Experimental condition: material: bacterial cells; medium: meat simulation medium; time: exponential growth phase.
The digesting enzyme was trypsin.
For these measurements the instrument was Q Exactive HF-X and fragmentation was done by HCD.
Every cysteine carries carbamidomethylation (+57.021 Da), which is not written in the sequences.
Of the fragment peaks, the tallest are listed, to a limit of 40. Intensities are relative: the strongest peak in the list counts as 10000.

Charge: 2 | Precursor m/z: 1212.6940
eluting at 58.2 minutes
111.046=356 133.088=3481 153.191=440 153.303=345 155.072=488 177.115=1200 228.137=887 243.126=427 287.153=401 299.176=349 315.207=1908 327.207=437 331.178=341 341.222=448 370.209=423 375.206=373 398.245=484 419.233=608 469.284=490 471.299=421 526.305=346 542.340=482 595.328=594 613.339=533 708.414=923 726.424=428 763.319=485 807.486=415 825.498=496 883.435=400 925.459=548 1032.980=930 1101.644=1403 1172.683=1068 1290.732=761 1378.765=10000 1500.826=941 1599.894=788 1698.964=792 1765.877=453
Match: GAVVAAGSIVVNDVAPYTVVAGVPAK - 99%
Modifications: none; Mass error: +12.8 ppm; Share of listed intensity explained: 39%; Bonds covered: 14 of 25; Species: Carnobacterium maltaromaticum
Matched peaks:
111.046=356(?) 133.088=3481(?) 153.191=440(?) 153.303=345(?) 155.072=488(?) 177.115=1200(?) 228.137=887(b3) 243.126=427(?) 287.153=401(?) 299.176=349(internal VAAG) 315.207=1908(y3) 327.207=437(b4) 331.178=341(?) 341.222=448(internal AVVA) 370.209=423(?) 375.206=373(?) 398.245=484(b5) 419.233=608(?) 469.284=490(b6) 471.299=421(y5) 526.305=346(b7) 542.340=482(y6) 595.328=594(b8-H2O) 613.339=533(b8) 708.414=923(b9-H2O) 726.424=428(b9) 763.319=485(?) 807.486=415(b10-H2O) 825.498=496(b10) 883.435=400(?) 925.459=548(?) 1032.980=930(?) 1101.644=1403(y11) 1172.683=1068(y12) 1290.732=761(?) 1378.765=10000(?) 1500.826=941(y15) 1599.894=788(y16) 1698.964=792(y17) 1765.877=453(?)